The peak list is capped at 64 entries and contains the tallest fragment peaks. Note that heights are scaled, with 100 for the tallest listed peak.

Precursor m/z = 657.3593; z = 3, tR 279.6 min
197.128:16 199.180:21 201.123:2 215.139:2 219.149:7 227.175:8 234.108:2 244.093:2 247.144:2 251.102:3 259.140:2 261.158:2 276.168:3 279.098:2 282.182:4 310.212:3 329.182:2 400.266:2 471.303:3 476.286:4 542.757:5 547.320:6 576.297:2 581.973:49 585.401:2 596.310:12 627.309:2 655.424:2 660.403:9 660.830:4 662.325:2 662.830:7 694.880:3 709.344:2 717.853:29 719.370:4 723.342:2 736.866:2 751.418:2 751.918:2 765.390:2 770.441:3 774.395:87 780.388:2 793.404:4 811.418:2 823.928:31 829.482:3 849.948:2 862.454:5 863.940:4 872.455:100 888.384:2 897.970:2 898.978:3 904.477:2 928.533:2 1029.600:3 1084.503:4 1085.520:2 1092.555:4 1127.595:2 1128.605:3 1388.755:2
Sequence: LLPVINEMREDIASLTR, 99%
Chemical formula: C85H148N24O27S
Calculated mass: 1969.0666 Da
Bond coverage: 11 of 16
Protein match: MORF4 family-associated protein 1 (MRFAP1, Q9Y605)
Location: 28-44
Organism: Homo sapiens
Residues the ladder does not order: M8-R9, E10-D11, S14-L15, T16-R17
Assigned peaks: y15++ 872.46 | y13++ 774.40 | y15+++ 581.97 | y14++ 823.93 | y12++ 717.85 | a2 199.18 | int(PV) 197.13 | y10++ 596.31 | y6 660.40 | b2 227.18 | y5 547.32 | y15-NH3++ 863.94 | y11++ 660.83 | y4 476.29 | y2 276.17 | int(LPV) 310.21 | y13-H2O++ 765.39 | y8 904.48 | int(NE) 244.09 | int(LT) 215.14 | y12-NH3++ 709.34 | y2-NH3 259.14 | int(SL) 201.12

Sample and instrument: The sample material stems from Homo sapiens. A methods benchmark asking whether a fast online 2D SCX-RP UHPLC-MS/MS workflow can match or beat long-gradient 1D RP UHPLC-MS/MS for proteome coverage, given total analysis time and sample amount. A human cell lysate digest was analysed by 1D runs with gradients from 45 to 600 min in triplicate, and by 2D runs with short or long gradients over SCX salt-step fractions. Conditions of this sample: material: cell lysate tryptic digest; method: 1D RP UHPLC-MS/MS, 360 min gradient. The peptide ions were fragmented by HCD.